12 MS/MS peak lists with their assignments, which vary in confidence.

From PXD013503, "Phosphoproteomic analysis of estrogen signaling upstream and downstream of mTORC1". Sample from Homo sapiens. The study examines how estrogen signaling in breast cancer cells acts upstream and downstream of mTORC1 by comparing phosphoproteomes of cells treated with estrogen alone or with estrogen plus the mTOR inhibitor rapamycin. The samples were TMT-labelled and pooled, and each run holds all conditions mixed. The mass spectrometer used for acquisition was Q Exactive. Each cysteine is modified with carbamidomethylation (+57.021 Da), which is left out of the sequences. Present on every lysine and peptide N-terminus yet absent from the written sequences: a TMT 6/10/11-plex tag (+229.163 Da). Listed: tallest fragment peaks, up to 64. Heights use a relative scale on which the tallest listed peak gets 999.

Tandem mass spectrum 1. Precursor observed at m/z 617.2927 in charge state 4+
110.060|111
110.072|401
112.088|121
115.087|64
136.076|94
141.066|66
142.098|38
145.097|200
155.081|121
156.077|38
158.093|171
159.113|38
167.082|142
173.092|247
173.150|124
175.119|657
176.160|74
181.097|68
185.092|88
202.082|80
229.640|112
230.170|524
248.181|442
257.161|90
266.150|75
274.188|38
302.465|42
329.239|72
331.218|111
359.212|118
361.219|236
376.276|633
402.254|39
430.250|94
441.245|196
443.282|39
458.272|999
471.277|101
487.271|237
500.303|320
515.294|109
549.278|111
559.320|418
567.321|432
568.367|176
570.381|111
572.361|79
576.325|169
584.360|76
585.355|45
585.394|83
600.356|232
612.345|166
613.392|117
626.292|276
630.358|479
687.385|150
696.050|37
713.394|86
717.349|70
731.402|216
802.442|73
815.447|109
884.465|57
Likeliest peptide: unassigned
Precursor neutral mass: 2465.142 Da

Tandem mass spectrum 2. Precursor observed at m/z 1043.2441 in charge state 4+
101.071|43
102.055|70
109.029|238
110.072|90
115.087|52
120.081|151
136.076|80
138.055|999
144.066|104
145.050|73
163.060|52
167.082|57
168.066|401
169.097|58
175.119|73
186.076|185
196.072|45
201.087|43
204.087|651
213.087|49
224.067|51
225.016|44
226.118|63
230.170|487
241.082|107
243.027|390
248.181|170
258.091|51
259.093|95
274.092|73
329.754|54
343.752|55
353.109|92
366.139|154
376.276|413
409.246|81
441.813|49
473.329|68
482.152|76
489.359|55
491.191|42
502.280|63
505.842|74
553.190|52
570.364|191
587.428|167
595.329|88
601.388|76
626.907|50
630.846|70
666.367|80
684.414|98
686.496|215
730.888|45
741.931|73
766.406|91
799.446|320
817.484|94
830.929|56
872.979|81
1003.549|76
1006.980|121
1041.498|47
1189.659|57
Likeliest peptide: KVPVQEIDDDFFPS(ph)S(ph)GEEAEAASVGEGGGGGRK picked at isotope +1
Certainty: secure
Modified residues: phosphorylation on S14 and phosphorylation on S15
Molecular formula: C165[13C]12H279N42[15N]3O66P2
Theoretical neutral mass: 4167.9648 Da
Share of listed intensity explained: 39%
Source protein: DNA excision repair protein ERCC-6 (ERCC6, Q03468)
Precursor neutral mass: 4168.947 Da (M+1 peak)
Fragment matches: 101.071 -> immonium Q, 102.055 -> immonium E, 120.081 -> immonium F, 230.170 -> cleaved tag, 343.752 -> b2^2, 376.276 -> y1, 409.246 -> y7^2, 441.813 -> b4^2, 502.280 -> y9^2, 505.842 -> b5^2, 570.364 -> b6^2, 587.428 -> b1, 595.329 -> y11^2, 626.907 -> b7^2, 630.846 -> y12^2, 666.367 -> y13^2, 684.414 -> b8^2, 686.496 -> b2, 730.888 -> y14^2, 741.931 -> b9^2, 766.406 -> y15^2, 799.446 -> b10^2, 817.484 -> y7, 830.929 -> y16^2, 872.979 -> b11^2, 1003.549 -> y9, 1189.659 -> y11

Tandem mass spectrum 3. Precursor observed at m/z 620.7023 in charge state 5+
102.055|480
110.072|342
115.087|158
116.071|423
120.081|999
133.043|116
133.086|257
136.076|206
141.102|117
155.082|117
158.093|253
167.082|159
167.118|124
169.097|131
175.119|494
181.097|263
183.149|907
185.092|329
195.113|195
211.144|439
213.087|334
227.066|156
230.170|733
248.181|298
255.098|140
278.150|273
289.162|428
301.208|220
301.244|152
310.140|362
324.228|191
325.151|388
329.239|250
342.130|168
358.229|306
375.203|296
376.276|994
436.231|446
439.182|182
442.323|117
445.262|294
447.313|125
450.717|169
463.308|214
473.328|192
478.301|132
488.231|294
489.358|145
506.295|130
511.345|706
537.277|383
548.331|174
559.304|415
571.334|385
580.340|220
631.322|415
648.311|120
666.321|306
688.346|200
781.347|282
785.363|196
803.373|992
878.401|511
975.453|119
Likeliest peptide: AGSNEDPILAPSGT(ph)PPPTIPPDETFGGR
Certainty: uncertain
Next best: AGSNEDPILAPS(ph)GTPPPTIPPDETFGGR, outside chance; AGSNEDPILAPSGTPPPT(ph)IPPDETFGGR, outside chance
Positional isomers that this scan does not fully resolve.
Source protein: Proline-, glutamic acid- and leucine-rich protein 1 (PELP1, Q8IZL8)
Precursor neutral mass: 3098.475 Da
Fragment matches (first sequence): 102.055 -> immonium E, 120.081 -> immonium F, 158.093 -> y1-17, 175.119 -> y1, 230.170 -> cleaved tag, 289.162 -> y3, 301.208 -> b1, 310.140 -> PPD internal, 324.228 -> PIL internal, 325.151 -> y6-17^2, 342.130 -> EDP internal, 358.229 -> b2, 436.231 -> y4, 439.182 -> PPDE internal, 445.262 -> b3, 488.231 -> y9^2, 506.295 -> PPPTI internal, 537.277 -> y5, 559.304 -> b4, 648.311 -> y6-18, 666.321 -> y6, 688.346 -> b5, 781.347 -> y7, 785.363 -> b6-18, 803.373 -> b6, 878.401 -> y8, 975.453 -> y9

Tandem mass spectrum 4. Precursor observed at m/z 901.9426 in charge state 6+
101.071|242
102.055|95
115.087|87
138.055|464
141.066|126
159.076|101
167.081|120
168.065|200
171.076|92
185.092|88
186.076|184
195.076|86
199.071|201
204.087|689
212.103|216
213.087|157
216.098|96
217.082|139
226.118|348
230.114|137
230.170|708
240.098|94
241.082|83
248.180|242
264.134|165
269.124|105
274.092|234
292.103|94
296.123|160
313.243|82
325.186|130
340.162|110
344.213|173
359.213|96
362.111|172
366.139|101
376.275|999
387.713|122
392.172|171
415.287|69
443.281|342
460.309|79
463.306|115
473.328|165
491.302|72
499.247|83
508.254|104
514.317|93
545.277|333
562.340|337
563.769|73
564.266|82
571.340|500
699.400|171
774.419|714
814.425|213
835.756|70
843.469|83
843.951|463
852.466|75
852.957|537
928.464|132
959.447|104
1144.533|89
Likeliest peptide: no peptide assigned
Precursor neutral mass: 5405.612 Da

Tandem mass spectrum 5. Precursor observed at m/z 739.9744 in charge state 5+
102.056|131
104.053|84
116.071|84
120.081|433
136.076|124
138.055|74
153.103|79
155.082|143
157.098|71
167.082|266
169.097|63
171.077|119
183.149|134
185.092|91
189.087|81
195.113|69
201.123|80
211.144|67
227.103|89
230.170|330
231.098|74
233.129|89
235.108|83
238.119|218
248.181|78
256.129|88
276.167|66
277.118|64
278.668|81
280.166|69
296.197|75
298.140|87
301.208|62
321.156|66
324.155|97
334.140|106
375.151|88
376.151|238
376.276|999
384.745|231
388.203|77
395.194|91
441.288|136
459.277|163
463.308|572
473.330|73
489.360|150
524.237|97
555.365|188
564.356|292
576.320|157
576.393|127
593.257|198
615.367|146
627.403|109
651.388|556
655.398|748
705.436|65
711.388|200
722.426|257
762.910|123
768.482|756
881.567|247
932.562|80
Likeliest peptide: no reliable match
Precursor neutral mass: 3694.836 Da

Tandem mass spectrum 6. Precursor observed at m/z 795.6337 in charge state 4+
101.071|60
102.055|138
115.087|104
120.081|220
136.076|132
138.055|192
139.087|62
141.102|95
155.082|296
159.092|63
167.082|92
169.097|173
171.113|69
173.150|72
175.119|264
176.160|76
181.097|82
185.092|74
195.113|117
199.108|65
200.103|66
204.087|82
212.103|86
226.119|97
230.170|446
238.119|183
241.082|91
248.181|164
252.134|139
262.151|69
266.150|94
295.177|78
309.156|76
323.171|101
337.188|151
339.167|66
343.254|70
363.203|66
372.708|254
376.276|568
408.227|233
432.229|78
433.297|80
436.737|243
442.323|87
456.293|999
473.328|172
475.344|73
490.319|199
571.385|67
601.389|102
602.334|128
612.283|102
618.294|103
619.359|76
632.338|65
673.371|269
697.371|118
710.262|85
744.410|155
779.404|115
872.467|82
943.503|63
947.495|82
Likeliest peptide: no peptide assigned
Precursor neutral mass: 3178.506 Da

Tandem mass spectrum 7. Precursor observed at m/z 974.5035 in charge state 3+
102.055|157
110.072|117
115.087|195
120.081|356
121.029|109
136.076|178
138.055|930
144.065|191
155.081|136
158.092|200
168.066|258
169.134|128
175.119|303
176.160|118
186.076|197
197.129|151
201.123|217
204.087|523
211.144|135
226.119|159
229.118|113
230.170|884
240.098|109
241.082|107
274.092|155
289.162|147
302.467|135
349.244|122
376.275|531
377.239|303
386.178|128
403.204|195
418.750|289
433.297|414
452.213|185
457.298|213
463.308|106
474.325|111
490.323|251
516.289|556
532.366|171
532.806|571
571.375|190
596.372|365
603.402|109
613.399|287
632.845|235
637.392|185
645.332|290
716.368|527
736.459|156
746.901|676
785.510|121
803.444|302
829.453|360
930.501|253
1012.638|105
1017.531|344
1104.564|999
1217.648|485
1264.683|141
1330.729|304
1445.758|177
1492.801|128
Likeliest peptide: GGLRPGS(ph)LDAEIDLLSSTLAELNGGR picked at isotope +1
Certainty: secure
Modified residues: phosphorylation on S7
Molecular formula: C118[13C]4H208N34[15N]O45P
Theoretical neutral mass: 2919.4906 Da
Share of listed intensity explained: 58%
Source protein: Thyroid receptor-interacting protein 6 (TRIP6, Q15654)
Precursor neutral mass: 2920.489 Da (M+1 peak)
Fragment matches: 102.055 -> immonium E, 155.081 -> PG internal, 158.092 -> y1-17, 175.119 -> y1, 201.123 -> LS internal, 229.118 -> LD internal, 230.170 -> cleaved tag, 289.162 -> y3, 386.178 -> y4-17, 403.204 -> y4, 418.750 -> b7-98^2, 457.298 -> b3, 516.289 -> y5, 532.806 -> b9-98^2, 596.372 -> b4-17, 613.399 -> b4, 632.845 -> b11-98^2, 645.332 -> y6, 716.368 -> y7, 746.901 -> b13-98^2, 803.444 -> b14-98^2, 829.453 -> y8, 930.501 -> y9, 1017.531 -> y10, 1104.564 -> y11, 1217.648 -> y12, 1264.683 -> b11-98, 1330.729 -> y13, 1445.758 -> y14, 1492.801 -> b13-98

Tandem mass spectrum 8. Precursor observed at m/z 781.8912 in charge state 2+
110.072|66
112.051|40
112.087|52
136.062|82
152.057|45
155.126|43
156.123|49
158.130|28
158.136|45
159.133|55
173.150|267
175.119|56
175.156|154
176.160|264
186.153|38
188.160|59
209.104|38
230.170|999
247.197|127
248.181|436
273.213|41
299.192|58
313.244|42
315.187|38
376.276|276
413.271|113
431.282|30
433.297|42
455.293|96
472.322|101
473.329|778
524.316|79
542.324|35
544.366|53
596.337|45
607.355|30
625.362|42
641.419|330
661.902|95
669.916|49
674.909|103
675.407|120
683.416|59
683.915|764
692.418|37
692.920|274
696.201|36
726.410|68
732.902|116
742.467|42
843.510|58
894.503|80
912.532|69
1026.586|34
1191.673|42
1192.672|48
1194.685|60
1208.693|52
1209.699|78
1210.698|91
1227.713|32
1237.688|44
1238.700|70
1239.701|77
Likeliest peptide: S(ph)RS(ph)TTPAPK
Certainty: uncertain
Next best: S(ph)RST(ph)TPAPK, uncertain
Positional isomers that this scan does not fully resolve.
Source protein: Serine/arginine repetitive matrix protein 2 (SRRM2, Q9UQ35)
Precursor neutral mass: 1561.768 Da
Fragment matches (first sequence): 112.087 -> immonium R-17, 230.170 -> cleaved tag, 376.276 -> y1, 455.293 -> b2-98, 473.329 -> y2, 544.366 -> y3, 641.419 -> y4, 732.902 -> parent-98^2, 742.467 -> y5, 843.510 -> y6, 912.532 -> y7-98

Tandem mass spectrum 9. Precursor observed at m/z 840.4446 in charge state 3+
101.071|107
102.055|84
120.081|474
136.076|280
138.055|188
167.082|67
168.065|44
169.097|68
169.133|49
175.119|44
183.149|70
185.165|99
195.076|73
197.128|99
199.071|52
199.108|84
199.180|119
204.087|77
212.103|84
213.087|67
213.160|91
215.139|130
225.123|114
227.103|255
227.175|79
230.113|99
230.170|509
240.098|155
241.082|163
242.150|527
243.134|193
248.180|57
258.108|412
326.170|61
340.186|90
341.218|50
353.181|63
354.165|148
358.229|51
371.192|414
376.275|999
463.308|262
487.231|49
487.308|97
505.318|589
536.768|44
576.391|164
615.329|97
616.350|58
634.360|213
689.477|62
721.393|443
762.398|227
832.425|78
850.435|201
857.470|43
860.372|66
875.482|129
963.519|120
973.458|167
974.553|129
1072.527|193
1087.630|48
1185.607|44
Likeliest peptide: unidentified
Precursor neutral mass: 2518.312 Da

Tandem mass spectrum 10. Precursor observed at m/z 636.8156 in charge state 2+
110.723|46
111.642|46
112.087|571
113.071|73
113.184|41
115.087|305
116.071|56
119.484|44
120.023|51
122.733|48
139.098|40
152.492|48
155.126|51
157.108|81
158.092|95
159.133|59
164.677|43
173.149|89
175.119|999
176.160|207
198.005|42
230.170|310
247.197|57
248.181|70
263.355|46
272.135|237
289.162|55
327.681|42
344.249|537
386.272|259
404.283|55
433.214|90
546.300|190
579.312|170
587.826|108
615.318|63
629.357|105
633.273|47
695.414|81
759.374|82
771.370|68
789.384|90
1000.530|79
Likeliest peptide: RSSS(ph)LGSNR
Certainty: probable
Next best: RS(ph)SSLGSNR, outside chance
Positional isomers that this scan does not fully resolve.
Modified residues: phosphorylation on S4
Molecular formula: C44[13C]4H87N17[15N]O20P
Theoretical neutral mass: 1271.6186 Da
Precursor error: -1.5 ppm
Share of listed intensity explained: 57%
Source protein: Zinc finger CCCH domain-containing protein 13 (ZC3H13, Q5T200)
Precursor neutral mass: 1271.617 Da
Fragment matches (first sequence): 112.087 -> immonium R-17, 157.108 -> y1-18, 158.092 -> y1-17, 175.119 -> y1, 230.170 -> cleaved tag, 272.135 -> y2-17, 289.162 -> y2, 386.272 -> b1, 433.214 -> y4, 546.300 -> y5, 587.826 -> parent-98^2, 615.318 -> y6-98, 629.357 -> b4-98, 789.384 -> y8-98, 1000.530 -> b8-98

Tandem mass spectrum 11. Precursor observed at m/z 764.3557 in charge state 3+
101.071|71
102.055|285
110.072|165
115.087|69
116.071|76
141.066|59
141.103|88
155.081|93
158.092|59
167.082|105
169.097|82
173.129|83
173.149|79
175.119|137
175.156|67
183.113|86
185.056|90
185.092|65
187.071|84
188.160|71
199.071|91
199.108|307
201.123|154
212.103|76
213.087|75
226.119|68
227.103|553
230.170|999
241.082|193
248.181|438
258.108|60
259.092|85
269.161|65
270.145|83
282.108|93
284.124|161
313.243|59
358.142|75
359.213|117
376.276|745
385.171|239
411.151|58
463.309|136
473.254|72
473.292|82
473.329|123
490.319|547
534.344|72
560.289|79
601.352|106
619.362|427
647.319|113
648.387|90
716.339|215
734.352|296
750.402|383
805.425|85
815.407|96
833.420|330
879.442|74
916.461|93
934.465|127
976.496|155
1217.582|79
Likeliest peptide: ENSSSVTVS(ph)DPEMENK
Certainty: probable
Modified residues: phosphorylation on S9
Molecular formula: C85[13C]8H154N21[15N]2O39PS
Theoretical neutral mass: 2290.0442 Da
Precursor error: +0.5 ppm
Share of listed intensity explained: 53%
Source protein: UBAP1-MVB12-associated (UMA)-domain containing protein 1 (UMAD1, C9J7I0)
Precursor neutral mass: 2290.045 Da
Fragment matches: 102.055 -> immonium E, 230.170 -> cleaved tag, 358.142 -> PEM internal, 359.213 -> b1, 376.276 -> y1, 473.254 -> b2, 473.292 -> y2-17, 490.319 -> y2, 560.289 -> b3, 601.352 -> y3-18, 619.362 -> y3, 647.319 -> b4, 716.339 -> b5-18, 734.352 -> b5, 750.402 -> y4, 805.425 -> a6, 815.407 -> b6-18, 833.420 -> b6, 879.442 -> y5, 916.461 -> b7-18, 934.465 -> b7, 976.496 -> y6, 1217.582 -> b10-98

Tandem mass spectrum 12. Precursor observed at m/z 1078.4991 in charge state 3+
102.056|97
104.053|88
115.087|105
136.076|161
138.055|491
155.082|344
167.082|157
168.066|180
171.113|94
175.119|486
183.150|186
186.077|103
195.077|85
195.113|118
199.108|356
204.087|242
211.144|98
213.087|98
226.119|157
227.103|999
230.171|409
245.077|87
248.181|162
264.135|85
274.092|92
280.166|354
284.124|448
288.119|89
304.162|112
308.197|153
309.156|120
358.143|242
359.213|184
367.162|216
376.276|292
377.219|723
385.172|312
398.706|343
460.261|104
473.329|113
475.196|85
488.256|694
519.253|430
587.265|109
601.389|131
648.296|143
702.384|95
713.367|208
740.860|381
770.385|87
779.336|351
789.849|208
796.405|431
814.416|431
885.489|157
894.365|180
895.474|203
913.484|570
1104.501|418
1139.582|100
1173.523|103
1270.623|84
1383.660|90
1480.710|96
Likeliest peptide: EEPQTVPEMPGETPPLS(ph)PIDMESQER picked at isotope +1
Certainty: probable
Modified residues: phosphorylation on S17
Molecular formula: C131[13C]4H216N32[15N]O52PS2
Theoretical neutral mass: 3231.4556 Da
Share of listed intensity explained: 70%
Source protein: Transcription factor Jun (JUN, P05412)
Precursor neutral mass: 3232.475 Da (M+1 peak)
Fragment matches: 102.056 -> immonium E, 104.053 -> immonium M, 155.082 -> PG internal, 171.113 -> TP-28 internal, 175.119 -> y1, 183.150 -> PL-28 internal, 195.113 -> PP internal, 199.108 -> TP internal, 211.144 -> PL internal, 226.119 -> PQ internal, 227.103 -> EP internal, 230.171 -> cleaved tag, 284.124 -> PGE internal, 288.119 -> GET internal, 304.162 -> y2, 308.197 -> PPL internal, 358.143 -> PEM internal, 359.213 -> b1, 385.172 -> PGET internal, 460.261 -> a2, 475.196 -> PPLS(ph) internal, 488.256 -> b2, 519.253 -> y4, 587.265 -> y10-98^2, 648.296 -> y5, 713.367 -> b4, 740.860 -> y13-98^2, 779.336 -> y6, 789.849 -> y13^2, 796.405 -> b5-18, 814.416 -> b5, 885.489 -> a6, 894.365 -> y7, 895.474 -> b6-18, 913.484 -> b6, 1104.501 -> y9, 1139.582 -> b8, 1173.523 -> y10-98, 1270.623 -> b9, 1383.660 -> y12-98, 1480.710 -> y13-98